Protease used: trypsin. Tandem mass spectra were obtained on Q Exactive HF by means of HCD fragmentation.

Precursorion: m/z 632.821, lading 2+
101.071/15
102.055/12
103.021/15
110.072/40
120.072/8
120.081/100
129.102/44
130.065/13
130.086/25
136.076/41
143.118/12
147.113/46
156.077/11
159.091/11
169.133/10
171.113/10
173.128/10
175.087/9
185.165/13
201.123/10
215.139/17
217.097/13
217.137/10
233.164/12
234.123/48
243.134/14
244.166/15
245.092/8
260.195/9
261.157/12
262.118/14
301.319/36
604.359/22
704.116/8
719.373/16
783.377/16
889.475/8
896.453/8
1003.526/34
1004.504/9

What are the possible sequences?
NFNGLCENLLK
Reliability: confident, 99%

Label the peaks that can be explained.
- immonium E, 102.055
- immonium F, 120.081
- y1-H2O, 129.102
- y1-NH3, 130.086
- y1, 147.113
- a2, 234.123
- b2-NH3, 245.092
- y2, 260.195
- b2, 262.118
- y6, 719.373
- y8, 889.475
- y9, 1003.526